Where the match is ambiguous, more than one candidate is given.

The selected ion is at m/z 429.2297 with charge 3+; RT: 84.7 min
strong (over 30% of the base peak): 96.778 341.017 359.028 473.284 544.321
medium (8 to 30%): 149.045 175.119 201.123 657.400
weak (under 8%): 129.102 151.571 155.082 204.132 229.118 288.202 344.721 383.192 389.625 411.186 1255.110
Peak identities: y(1) +R at 175.12; y(2) +L at 288.20; y(4) +GQ at 473.28; y(5) +A at 544.32; y(6) +L at 657.40; b(4)-H2O at 411.19
Putative IDs:
1. EADLEALAGQLR (probable, 90%)
Monoisotopic mass: 1284.6674 Da
Mass error: -0.1 ppm
Bond coverage: 5 of 11
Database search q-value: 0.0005
Order taken from the database: E1-A6, G9-Q10

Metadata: Organisms in this study: Escherichia coli and Bacillus subtilis subsp. subtilis 6051-HGW. Sample details: strain: ATCC 6051; material: cells; medium: Bacillus minimal medium with glucose; treatment: glucose-2-13C labeling; dose: 0% 13C2 glucose (natural abundance). Proteolysis: trypsin. Fragment spectra were generated by HCD and measured on Q Exactive Plus.